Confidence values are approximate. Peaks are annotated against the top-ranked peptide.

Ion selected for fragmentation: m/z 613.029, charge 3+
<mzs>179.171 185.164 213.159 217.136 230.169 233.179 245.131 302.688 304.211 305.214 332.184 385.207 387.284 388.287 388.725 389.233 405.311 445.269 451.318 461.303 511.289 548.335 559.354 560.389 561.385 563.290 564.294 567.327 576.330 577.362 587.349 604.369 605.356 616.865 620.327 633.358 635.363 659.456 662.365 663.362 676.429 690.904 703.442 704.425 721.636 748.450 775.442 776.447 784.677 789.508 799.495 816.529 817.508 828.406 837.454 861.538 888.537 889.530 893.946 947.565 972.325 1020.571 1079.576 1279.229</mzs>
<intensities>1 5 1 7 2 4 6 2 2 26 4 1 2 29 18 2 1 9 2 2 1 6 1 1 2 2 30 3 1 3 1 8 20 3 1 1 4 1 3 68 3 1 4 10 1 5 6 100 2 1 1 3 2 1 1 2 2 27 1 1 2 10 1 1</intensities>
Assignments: 451.318 is y1 +K[+304.2071], 548.335 is y2 +N[-17.0265], 605.356 is y3 +G, 704.425 is y4 +V, 817.508 is y5 +L, 564.294 is b3 +[+304.2071]-GSD, 663.362 is b4 +V, 776.447 is b5 +I, 889.530 is b6 +I, 1020.571 is b7 +M, 587.349 is y3-18, 635.363 is a4, 748.450 is a5, 861.538 is a6, 185.164 is int VI-28, 213.159 is int VI, 217.136 is int IM-28, 245.131 is int IM, 305.214 is whole tag
Candidates, best first:
* [+304.2071]-GSDVIIMLVGN[-17.0265]K[+304.2071] - leaning, 75%

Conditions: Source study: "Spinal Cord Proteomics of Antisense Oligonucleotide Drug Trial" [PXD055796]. The sample originates from Homo sapiens. Sample conditions: run type: fraction series; material: spinal cord tissue; extract: high-pH reversed-phase peptide fraction; fraction: 28. Proteins were subjected to digestion with trypsin. These are HCD spectra acquired on Orbitrap Astral.